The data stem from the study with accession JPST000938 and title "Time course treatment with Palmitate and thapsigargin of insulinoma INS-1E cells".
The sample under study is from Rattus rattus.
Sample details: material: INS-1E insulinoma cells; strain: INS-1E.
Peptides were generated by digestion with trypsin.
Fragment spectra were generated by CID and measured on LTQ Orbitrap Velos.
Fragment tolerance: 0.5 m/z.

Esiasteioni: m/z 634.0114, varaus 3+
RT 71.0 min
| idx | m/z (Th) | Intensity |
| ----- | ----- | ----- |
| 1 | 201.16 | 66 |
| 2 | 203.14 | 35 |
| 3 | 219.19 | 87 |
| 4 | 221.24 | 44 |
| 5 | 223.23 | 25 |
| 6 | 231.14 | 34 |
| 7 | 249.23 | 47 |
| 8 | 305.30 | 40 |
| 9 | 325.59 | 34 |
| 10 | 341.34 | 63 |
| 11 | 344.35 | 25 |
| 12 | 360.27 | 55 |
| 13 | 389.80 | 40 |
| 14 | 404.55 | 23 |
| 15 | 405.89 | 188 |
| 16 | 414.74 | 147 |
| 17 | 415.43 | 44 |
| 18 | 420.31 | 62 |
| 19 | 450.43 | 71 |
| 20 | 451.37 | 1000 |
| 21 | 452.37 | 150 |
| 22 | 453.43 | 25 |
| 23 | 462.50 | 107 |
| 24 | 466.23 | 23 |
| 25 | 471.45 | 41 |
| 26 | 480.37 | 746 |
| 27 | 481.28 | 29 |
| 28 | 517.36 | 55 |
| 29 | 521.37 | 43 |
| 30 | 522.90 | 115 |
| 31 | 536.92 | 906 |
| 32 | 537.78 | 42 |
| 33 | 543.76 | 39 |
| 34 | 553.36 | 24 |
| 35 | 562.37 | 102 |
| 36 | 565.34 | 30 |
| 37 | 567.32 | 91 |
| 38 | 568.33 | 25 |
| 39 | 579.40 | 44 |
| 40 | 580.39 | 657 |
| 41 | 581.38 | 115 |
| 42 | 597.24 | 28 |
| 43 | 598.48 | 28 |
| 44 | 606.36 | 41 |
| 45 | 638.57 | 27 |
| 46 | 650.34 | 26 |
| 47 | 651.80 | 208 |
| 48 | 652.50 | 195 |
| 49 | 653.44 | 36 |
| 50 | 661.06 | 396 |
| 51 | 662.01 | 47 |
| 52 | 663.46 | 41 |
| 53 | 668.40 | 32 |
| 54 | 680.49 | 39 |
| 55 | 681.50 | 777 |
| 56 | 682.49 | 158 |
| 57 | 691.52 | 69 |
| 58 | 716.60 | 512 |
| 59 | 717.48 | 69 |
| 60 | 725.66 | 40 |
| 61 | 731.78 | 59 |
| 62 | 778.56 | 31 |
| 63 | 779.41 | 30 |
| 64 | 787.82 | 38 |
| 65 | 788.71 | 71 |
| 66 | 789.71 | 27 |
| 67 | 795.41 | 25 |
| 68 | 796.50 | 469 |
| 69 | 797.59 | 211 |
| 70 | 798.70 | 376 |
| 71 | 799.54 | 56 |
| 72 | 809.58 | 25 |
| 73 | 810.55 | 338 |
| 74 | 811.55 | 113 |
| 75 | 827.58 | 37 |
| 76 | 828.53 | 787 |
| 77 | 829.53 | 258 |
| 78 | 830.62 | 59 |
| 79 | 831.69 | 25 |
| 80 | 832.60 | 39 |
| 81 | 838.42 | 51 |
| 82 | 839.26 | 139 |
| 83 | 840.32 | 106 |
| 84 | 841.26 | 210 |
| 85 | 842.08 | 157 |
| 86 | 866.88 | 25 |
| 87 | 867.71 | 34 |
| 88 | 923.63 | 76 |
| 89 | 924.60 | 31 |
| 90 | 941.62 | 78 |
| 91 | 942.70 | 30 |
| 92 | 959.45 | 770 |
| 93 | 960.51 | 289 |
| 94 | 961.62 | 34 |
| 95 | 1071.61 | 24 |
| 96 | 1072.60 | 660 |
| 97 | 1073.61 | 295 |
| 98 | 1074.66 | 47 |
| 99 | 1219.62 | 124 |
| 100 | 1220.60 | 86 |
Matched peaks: 414.74 y4(2+), 420.31 b1, 451.37 y1, 452.37 y1 13C, 462.50 y5-18(2+), 480.37 b5(2+), 536.92 b6(2+), 562.37 y2-18, 567.32 b2, 568.33 b2 13C, 580.39 y2, 581.38 y2 13C, 650.34 b3-18, 651.80 b8-18(2+), 661.06 b8(2+), 663.46 y3-18, 668.40 b3, 681.50 y3, 682.49 y3 13C, 716.60 b9-18(2+), 796.50 b4, 797.59 b4 13C, 810.55 y4-18, 811.55 y4-18 13C, 828.53 y4, 829.53 y4 13C, 941.62 y5, 942.70 y5 13C, 959.45 b5, 960.51 b5 13C, 1072.60 b6, 1073.61 b6 13C, 1219.62 b7, 1220.60 b7 13C
Candidate peptides:
  (+304.21)-DFTQYIFTEK(+304.21), 0.99
Mass error: -6.1 ppm | Matched intensity: 73% | Bonds covered: 9 of 9 | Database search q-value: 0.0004 | Neutral mass: 1899.012 Da | Stretches of unproven order: none